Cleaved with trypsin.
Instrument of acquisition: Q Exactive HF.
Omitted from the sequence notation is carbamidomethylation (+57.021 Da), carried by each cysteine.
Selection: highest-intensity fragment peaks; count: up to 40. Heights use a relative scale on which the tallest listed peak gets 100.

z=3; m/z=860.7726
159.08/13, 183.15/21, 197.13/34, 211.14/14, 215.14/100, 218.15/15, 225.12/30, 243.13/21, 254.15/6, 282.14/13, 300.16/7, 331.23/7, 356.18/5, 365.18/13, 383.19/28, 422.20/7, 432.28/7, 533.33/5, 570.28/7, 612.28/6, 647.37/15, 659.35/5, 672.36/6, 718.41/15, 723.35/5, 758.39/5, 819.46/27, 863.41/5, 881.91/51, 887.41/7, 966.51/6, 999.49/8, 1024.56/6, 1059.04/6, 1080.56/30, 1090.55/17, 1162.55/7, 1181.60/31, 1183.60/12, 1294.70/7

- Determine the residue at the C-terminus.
  Lysine, symbol K.

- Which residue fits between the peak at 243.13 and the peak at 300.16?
  Subtraction gives 57.03, which matches the residue mass of glycine (G) (57.02).

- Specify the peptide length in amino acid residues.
  It contains 24 residues.

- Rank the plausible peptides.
  EIGTPIIM[Oxidation]HDYLTGGFTANTTLAK (confidence 98%)

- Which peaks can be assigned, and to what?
  215.14  a2
1181.60  y12
225.12  b2-18
1080.56  y11
383.19  b4-18
819.46  y8
183.15  internal PI-28
243.13  b2
1090.55  y20^2
647.37  y6
218.15  y2
718.41  y7
211.14  internal PI
159.08  internal GT
282.14  b3-18
432.28  y4
331.23  y3
1294.70  y13
300.16  b3
533.33  y5
723.35  internal PIIM[Oxidation]HD

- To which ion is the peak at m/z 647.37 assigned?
  The peak at m/z 647.37 belongs to y6, i.e. the last 6 residues (NTTLAK), charge 1+.

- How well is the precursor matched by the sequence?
  Error in ppm: +0.7 (calculated m/z 860.7720).

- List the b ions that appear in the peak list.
  b2 and b3.

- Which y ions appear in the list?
  y2, y3, y4, y5, y6, y7, y8, y11, y12, y13 and y20.